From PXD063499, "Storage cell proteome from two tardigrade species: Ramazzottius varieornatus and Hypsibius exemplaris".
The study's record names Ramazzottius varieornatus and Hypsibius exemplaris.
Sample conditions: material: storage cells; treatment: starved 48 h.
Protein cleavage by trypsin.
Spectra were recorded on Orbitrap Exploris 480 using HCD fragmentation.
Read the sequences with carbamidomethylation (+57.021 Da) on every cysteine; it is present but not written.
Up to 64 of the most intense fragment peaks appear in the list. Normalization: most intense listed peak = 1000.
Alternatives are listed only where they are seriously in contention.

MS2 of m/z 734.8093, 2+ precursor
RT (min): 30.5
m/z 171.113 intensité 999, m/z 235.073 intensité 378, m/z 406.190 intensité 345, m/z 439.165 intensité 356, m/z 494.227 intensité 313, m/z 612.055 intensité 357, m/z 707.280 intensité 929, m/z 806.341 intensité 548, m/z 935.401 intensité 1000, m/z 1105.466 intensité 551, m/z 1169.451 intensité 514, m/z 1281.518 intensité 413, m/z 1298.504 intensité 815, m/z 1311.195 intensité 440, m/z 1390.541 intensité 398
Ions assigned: 406.190 y4; 707.280 y7 +DDA; 806.341 y8 +V; 935.401 y9 +E; 1169.451 y11 +SM(ox); 1298.504 y12 +E; 171.113 b2 +AV; 235.073 int(SM(ox))
Assignment: AVESM(ox)EVDDASGDK
Probability: 0.90
Elemental formula: C57H93N15O28S
Monoisotopic mass: 1467.6035 Da
Bond coverage: 6 of 13
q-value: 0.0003
Protein's organism: Ramazzottius varieornatus
Order taken from the database: A1-V2, S4-M5, D8-A10, S11-K14